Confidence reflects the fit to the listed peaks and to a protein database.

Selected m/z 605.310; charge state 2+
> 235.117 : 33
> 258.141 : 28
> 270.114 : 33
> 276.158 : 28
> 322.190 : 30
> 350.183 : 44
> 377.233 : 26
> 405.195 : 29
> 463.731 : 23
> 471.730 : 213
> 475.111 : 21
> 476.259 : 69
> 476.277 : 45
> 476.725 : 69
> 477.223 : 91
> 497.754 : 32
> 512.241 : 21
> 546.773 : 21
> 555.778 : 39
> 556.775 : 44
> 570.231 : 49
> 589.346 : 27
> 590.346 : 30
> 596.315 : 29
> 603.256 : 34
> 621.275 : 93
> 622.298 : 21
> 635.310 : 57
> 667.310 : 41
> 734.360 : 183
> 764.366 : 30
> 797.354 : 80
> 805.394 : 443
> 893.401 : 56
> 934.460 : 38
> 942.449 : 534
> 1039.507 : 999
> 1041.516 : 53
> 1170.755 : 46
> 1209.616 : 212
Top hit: VAPHALSEEEK
Confidence: confident, 99%
Competing matches: none
PTMs: none
Calculated monoisotopic mass: 1208.6037 Da
Cleavages seen: 8 of 10
Protein: Importin-11 (IPO11, Q9UI26)
Position in protein: 77-87
Organism: Homo sapiens
Fragment ions:
| m/z | ion |
|---|---|
| 235.12 | int PH |
| 258.14 | y2-H2O |
| 276.16 | y2 |
| 322.19 | int HAL |
| 405.20 | y3 |
| 471.73 | y8(2+) |
| 476.26 | b5 |
| 546.77 | y10-H2O(2+) |
| 555.78 | y10(2+) |
| 589.35 | b6 |
| 596.32 | precursor-H2O(2+) |
| 603.26 | y5-H2O |
| 621.28 | y5 |
| 734.36 | y6 |
| 805.39 | y7 |
| 934.46 | b9 |
| 942.45 | y8 |
| 1039.51 | y9 |
| 1209.62 | precursor |

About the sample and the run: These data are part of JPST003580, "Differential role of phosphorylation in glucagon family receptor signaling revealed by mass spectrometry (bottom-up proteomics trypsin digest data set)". organism=Homo sapiens. Experimental condition: strain: FreeStyle 293-F; material: cells; treatment: glucagon (1-29); dose: 1 µM; time: 10 min. Enzymatic digestion was performed using trypsin.